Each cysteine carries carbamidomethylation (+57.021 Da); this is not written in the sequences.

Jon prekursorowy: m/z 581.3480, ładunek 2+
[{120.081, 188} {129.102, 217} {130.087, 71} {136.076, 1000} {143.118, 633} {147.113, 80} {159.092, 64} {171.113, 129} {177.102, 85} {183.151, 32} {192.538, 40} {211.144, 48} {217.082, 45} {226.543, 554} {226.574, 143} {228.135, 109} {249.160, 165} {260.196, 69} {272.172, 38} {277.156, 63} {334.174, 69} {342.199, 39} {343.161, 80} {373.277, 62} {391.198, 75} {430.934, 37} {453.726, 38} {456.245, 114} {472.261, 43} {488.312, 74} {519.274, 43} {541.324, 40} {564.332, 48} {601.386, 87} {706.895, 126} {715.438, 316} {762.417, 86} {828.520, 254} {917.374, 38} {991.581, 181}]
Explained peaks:
- y1-H2O, 129.10
- y1-NH3, 130.09
- Y immonium, 136.08
- a2, 143.12
- y1, 147.11
- b2, 171.11
- internal LN, 228.14
- internal IY-CO, 249.16
- y2, 260.20
- internal IY, 277.16
- b3, 334.17
- internal NLD, 343.16
- y3, 373.28
- internal YLN, 391.20
- internal LNLD, 456.25
- y4, 488.31
- y5, 601.39
- y6, 715.44
- y7, 828.52
- y8, 991.58
Hits: {"GIYLNLDLLK": "near certain"}
Modified residues: none; Elemental formula: C55H92N12O15; Precursor mass error: +0.8 ppm; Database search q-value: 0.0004; From protein: ABC transporter substrate-binding protein (CBS1_00510, A0ABX5QPI8); Location: 136-145; Specificity: one end was not made by the enzyme

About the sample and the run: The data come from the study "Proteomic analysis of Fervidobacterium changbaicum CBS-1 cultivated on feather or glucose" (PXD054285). The sample was prepared from Fervidobacterium changbaicum. Proteins were subjected to digestion with trypsin. The mass spectrometer used for acquisition was Orbitrap Exploris 480.